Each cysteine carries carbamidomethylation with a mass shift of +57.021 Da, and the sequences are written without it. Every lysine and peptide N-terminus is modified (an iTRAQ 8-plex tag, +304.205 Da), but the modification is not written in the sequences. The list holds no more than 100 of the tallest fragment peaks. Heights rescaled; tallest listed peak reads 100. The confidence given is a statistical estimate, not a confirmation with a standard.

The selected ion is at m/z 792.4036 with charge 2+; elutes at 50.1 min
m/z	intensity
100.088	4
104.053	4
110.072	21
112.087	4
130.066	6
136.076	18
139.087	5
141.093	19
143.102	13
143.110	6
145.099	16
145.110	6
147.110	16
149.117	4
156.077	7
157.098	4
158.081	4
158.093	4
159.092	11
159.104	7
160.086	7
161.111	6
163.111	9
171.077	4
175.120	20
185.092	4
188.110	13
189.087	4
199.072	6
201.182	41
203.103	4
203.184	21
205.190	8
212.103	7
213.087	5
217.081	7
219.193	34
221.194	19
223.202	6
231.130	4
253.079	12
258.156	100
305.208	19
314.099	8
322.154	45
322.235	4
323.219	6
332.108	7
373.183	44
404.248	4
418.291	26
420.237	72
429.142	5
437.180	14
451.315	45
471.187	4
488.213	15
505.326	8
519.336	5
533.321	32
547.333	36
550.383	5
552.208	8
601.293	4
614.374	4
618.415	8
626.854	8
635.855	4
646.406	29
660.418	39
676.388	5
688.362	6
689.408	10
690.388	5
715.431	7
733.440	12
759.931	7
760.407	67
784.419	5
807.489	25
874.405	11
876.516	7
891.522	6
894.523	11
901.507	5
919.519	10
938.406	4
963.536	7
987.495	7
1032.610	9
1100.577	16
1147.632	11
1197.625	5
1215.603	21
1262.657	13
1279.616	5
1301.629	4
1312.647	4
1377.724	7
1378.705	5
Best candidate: DLISWIN[Deamidated]DM[Oxidation]R (99%)
Modifications: deamidation on N7 and oxidation on M9; Elemental formula: C62[13C]7H110N17[15N]O22S; Theoretical neutral mass: 1582.7968 Da; Mass error: -2.6 ppm; Backbone bonds with an ion: 9 of 9; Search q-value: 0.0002; Organism: Penaeus vannamei; Measured neutral mass: 1582.793 Da; Residues the ladder does not order: none
Explained peaks: M immonium = 104.05, R-NH3 immonium = 112.09, y1-NH3 = 158.09, W immonium = 159.09, y1 = 175.12, y2-CH4SO = 258.16, y2 = 322.15, y3-CH4SO = 373.18, b1 = 420.24, y3 = 437.18, y4-CH4SO = 488.21, a2 = 505.33, b2 = 533.32, y4 = 552.21, y5-CH4SO = 601.29, a3 = 618.42, b3 = 646.41, b4-H2O = 715.43, b4 = 733.44, prec-CH4SO++ = 760.41, y7-CH4SO = 874.41, a5 = 891.52, b5-H2O = 901.51, b5 = 919.52, y7 = 938.41, y8-CH4SO = 987.50, b6 = 1032.61, y9-CH4SO = 1100.58, b7 = 1147.63, b8 = 1262.66

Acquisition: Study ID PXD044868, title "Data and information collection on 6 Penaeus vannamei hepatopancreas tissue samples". Sample source (organism): Penaeus vannamei. Sample details: material: hepatopancreas; treatment: white spot syndrome virus infection; time: 12 h post infection. Enzyme: trypsin. MS instrument: Q Exactive HF.